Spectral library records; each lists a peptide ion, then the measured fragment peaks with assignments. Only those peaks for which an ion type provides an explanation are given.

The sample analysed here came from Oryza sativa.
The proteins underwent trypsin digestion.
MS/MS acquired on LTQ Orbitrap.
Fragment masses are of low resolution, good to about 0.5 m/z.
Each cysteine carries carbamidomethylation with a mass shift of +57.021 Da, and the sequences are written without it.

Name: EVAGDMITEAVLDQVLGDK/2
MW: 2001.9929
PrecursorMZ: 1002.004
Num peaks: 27
432.28 13 y4
472.26 9 b5
584.97 20 b6-H2O or y11-H2O²⁺
602.99 9 b6
659.44 29 y6
698.08 18 b7-H2O
716.23 35 b7
774.42 69 y7
775.36 16 y7 13C
887.36 100 y8
888.27 42 y8 13C
986.60 46 y9
1039.50 11 y10-H2O
1057.58 40 y10
1058.51 18 y10 13C
1098.57 34 b11-H2O
1186.54 30 y11
1229.47 35 b12
1287.63 73 y12
1288.75 46 y12 13C
1400.72 21 y13
1401.60 11 y13 13C
1531.75 9 y14
1571.69 12 b15
1572.53 11 b15 13C
1666.72 9 b16-H2O
1741.59 12 b17
Confidence: high

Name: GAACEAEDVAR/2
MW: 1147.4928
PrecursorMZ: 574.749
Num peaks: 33
175.13 8 y1
200.04 4 b3
246.25 34 y2
327.22 3 y3-H2O
328.22 3 y3-NH3
332.11 3 a4
345.21 21 y3
360.07 19 b4
361.22 5 b4 13C
460.23 52 y4
471.12 15 b5-H2O
472.13 2 b5-H2O 13C
475.16 81 y8²⁺
489.05 26 b5
501.69 12 y9-H2O²⁺
510.77 100 y9²⁺
542.15 6 b6-H2O
546.18 3 y10²⁺
560.10 35 b6
561.21 2 b6 13C
565.64 35 parent-H2O²⁺
589.38 58 y5
660.30 98 y6
661.39 4 y6 13C
689.08 25 b7
771.42 8 y7-H2O
789.28 99 y7
790.27 4 y7 13C
804.15 17 b8
903.25 39 b9
949.34 30 y8
974.16 27 b10
1020.53 8 y9
Confidence: high

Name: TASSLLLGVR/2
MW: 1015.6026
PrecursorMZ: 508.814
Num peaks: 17
173.07 6 b2
175.19 9 y1
274.17 12 y2
331.26 71 y3
422.73 4 y8²⁺
442.32 8 b5-H2O
444.28 29 y4
460.09 16 b5
499.76 100 parent-H2O²⁺
540.36 2 y5-NH3
557.37 38 y5
658.44 2 a7
670.46 7 y6
686.39 27 b7
743.27 8 b8
757.47 11 y7
844.47 53 y8
Confidence: high

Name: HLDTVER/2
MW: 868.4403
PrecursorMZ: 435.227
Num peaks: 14
175.17 8 y1
223.29 21 a2
251.14 44 b2
386.30 5 y3-NH3
426.47 54 parent-H2O²⁺
504.44 21 y4
505.49 5 y4 13C
566.45 4 b5
619.41 100 y5
620.40 13 y5 13C
677.33 2 b6-H2O
695.25 7 b6
732.45 35 y6
733.29 4 y6 13C
Confidence: high